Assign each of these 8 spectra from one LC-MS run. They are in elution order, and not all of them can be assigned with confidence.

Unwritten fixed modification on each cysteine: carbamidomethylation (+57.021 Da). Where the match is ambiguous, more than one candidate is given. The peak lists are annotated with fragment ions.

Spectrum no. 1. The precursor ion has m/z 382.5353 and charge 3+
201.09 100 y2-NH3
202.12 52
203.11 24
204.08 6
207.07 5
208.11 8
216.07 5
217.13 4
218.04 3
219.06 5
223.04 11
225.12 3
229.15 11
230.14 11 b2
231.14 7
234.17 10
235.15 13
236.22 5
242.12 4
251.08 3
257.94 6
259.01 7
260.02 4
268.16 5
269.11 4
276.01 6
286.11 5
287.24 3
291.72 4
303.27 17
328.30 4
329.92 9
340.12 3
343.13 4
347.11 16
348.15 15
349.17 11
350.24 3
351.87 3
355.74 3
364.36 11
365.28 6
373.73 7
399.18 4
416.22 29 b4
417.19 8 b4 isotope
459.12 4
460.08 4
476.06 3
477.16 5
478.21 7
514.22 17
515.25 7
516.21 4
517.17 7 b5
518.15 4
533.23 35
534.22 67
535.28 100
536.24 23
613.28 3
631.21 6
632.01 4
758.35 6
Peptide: DNADTLAARAK, 0.25; or GDSKNEVLQR, 0.25
Another sequence also explains some of the peaks.

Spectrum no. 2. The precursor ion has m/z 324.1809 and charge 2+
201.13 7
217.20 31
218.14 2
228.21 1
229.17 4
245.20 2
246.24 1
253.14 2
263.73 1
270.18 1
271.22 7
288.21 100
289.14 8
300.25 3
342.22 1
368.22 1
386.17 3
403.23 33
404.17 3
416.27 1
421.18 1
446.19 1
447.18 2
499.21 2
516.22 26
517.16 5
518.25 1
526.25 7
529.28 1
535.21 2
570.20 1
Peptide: unassigned

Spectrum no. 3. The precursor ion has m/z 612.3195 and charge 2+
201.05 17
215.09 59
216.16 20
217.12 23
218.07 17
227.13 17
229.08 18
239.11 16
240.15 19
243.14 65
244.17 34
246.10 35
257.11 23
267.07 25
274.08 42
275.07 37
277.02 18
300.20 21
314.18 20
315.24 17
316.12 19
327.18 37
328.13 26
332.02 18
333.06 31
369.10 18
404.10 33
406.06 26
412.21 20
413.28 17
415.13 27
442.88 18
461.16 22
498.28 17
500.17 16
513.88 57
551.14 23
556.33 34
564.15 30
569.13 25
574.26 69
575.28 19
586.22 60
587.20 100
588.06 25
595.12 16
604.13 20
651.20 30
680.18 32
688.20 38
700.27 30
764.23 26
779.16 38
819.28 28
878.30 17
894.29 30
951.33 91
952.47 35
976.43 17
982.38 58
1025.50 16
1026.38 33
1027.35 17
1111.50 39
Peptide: no reliable match

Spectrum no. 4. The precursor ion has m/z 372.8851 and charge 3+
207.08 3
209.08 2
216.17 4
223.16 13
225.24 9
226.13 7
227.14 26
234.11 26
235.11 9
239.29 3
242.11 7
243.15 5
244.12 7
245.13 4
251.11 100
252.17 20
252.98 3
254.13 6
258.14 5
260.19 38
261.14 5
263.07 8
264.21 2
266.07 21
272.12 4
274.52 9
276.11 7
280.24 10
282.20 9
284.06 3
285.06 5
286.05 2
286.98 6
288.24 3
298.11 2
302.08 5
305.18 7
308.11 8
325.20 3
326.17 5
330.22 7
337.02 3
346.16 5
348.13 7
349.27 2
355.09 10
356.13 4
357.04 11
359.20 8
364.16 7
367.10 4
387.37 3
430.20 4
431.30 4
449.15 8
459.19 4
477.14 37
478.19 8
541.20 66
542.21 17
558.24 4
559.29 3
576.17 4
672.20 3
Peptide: not identified

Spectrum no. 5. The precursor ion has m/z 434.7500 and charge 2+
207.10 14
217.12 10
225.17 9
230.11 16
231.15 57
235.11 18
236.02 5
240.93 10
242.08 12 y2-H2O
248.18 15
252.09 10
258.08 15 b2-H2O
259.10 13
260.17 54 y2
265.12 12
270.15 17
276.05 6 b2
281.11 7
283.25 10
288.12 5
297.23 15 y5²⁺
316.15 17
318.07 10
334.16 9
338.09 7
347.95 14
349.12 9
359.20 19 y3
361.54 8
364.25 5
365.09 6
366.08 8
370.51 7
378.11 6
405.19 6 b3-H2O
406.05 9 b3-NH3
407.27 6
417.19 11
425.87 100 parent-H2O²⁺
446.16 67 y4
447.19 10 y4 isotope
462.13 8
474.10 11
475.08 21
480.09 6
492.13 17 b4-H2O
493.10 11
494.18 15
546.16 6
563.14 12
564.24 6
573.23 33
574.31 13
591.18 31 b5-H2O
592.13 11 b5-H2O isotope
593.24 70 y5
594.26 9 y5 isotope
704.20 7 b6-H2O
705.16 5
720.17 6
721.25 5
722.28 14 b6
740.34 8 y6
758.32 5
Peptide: QFFSVIK, 0.95
Modified residues: none; Chemical formula: C43H65N9O10; Explained intensity: 48%

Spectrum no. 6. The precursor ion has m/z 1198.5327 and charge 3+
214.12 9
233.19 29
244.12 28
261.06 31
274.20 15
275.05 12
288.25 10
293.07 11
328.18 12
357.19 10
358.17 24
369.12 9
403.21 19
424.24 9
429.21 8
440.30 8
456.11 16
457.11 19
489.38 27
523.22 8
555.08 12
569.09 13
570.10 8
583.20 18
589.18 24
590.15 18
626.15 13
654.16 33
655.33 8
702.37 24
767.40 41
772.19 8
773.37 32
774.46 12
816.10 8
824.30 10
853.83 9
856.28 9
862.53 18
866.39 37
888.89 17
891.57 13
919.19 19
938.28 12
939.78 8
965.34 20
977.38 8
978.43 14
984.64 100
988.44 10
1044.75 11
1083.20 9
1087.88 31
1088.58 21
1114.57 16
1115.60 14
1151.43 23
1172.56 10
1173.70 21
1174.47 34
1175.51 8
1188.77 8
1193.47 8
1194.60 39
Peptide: no reliable match

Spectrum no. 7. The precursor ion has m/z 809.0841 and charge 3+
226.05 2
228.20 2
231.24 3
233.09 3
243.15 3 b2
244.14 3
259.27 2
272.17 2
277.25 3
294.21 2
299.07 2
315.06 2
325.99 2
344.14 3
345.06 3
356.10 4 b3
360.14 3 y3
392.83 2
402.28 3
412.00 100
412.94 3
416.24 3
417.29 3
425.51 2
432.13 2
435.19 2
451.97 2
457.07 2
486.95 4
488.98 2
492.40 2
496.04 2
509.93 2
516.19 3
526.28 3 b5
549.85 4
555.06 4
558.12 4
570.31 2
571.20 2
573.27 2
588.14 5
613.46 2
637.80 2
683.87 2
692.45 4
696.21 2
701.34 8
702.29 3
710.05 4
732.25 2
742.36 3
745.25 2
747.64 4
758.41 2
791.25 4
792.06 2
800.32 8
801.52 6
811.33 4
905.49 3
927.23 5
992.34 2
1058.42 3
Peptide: LELVAAINSNGGSTYYPDTVKGR, 0.65

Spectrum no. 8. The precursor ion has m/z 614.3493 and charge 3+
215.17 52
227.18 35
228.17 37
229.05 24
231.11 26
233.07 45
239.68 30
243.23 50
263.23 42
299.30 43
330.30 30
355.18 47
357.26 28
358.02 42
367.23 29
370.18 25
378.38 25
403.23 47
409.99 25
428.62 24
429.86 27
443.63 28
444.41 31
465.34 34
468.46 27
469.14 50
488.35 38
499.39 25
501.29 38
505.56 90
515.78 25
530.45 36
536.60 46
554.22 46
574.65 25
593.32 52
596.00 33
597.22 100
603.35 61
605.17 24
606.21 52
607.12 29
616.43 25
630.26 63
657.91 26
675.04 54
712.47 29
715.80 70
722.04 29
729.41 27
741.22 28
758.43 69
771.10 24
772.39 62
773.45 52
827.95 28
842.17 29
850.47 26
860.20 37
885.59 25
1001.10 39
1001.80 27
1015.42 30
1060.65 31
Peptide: unknown

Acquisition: Species: Bacillus subtilis subsp. subtilis NCIB 3610 = ATCC 6051 = DSM 10. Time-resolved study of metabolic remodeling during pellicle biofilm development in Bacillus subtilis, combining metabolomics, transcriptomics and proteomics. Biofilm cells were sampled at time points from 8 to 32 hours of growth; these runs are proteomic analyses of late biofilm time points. Recorded for this sample: strain: NCIB 3610; material: pellicle biofilm cells; time: 32 h. Proteolysis was carried out with trypsin. Method used for fragmentation: HCD. Fragment m/z values are accurate only to about 0.5.